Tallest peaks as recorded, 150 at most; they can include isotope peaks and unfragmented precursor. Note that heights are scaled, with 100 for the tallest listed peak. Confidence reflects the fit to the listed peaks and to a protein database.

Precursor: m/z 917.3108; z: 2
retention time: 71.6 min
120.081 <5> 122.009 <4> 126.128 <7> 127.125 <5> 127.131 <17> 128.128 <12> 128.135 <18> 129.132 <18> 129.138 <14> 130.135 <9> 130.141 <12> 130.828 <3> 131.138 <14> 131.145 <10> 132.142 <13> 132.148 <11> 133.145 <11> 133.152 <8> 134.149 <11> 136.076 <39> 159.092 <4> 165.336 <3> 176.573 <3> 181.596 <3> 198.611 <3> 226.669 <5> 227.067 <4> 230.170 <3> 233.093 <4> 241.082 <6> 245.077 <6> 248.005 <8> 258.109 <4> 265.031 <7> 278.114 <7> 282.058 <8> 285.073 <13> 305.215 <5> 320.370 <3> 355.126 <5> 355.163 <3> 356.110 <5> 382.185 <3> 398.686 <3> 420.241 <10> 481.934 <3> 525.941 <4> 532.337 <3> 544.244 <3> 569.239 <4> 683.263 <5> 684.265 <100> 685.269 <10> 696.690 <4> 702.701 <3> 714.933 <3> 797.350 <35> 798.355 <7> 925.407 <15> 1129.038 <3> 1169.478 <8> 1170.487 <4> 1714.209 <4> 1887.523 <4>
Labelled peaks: reporter ion at 126.13 | reporter ion at 127.13 | reporter ion at 127.13 | reporter ion at 128.13 | reporter ion at 128.14 | reporter ion at 129.13 | reporter ion at 129.14 | reporter ion at 130.14 | reporter ion at 130.14 | reporter ion at 131.14 | reporter ion at 131.15 | reporter ion at 132.14 | reporter ion at 132.15 | reporter ion at 133.15 | reporter ion at 133.15 | reporter ion at 134.15 | Imm-Y at 136.08 | int ED-H2O at 227.07 | int ED at 245.08 | int QE at 258.11 | y2-NH3 at 265.03 | int YN at 278.11 | y2 at 282.06 | intact tag at 305.22 | b1 at 420.24 | b2 at 569.24 | b3 at 684.27 | b3 M+1 at 685.27 | b4 at 797.35 | b4 M+1 at 798.36 | b5 at 925.41 | b7 at 1169.48 | b7 M+1 at 1170.49
ID: [+304.2071]-DC[+45.9877]DLQEDAC[+45.9877]YNC[+45.9877], probability 0.99
PTMs: a TMTpro tag on the N-terminus, methylthio (MMTS) blocking on C2, methylthio (MMTS) blocking on C9 and methylthio (MMTS) blocking on C12
Precursor mass error: -5.9 ppm
Bond coverage: 7 of 11
Taxon: Homo sapiens

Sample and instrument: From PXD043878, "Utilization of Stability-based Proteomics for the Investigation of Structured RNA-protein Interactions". Taxon: Homo sapiens. Conditions of this sample: strain: LNCaP; material: nuclear lysate. The digesting enzyme was trypsin. The peptide ions were fragmented by HCD; the mass spectrometer was Orbitrap Exploris 480.